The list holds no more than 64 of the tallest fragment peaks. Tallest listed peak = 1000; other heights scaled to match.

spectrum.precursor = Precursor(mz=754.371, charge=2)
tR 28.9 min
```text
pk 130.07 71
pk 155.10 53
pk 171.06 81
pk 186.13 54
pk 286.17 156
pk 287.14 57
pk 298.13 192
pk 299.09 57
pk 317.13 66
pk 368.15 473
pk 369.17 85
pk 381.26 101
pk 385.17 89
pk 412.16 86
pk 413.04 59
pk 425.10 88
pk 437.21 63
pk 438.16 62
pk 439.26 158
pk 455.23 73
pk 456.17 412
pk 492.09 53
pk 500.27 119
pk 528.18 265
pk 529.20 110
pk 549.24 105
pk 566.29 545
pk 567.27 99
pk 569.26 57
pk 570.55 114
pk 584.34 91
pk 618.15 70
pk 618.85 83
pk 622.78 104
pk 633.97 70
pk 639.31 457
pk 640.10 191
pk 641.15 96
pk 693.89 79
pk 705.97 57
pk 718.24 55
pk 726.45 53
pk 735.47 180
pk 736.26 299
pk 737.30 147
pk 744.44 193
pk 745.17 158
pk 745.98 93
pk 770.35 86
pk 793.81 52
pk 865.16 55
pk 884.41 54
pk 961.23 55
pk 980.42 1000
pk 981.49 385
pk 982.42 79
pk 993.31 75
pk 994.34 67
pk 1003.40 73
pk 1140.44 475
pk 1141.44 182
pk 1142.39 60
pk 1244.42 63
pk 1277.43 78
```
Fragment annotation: 412.16 is y3; 770.35 is y6; 980.42 is y8; 1140.44 is y9; 1277.43 is y10; 639.31 is y10^2; 368.15 is b3; 528.18 is b4; 500.27 is a4; 745.17 is prec-H2O^2; 369.17 is b3 iso1; 529.20 is b4 iso1; 981.49 is y8 iso1; 1141.44 is y9 iso1
Match: MVHC[+57.0215]PIETQVQR[+10.0083] (0.98)
Modified residues: carbamidomethylation on C4 and a heavy SILAC label on R12; Calculated mass: 1506.7311 Da; Backbone bonds with an ion: 5 of 11; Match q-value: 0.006; Precursor neutral mass: 1506.727 Da; Residues whose order the peaks leave open: M1-V2, P5-I6, E7-Q9, V10-R12

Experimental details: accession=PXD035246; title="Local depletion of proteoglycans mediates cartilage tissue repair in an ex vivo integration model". Organism of origin: Sus scrofa domesticus. Sample conditions: material: articular cartilage explant; medium: SILAC DMEM with 10% dialyzed FBS, heavy arginine and lysine. The peptides come from proteins digested with trypsin. Fragment spectra were generated by HCD and measured on Orbitrap Fusion Lumos. Expect fragment mass errors of up to 0.5 m/z.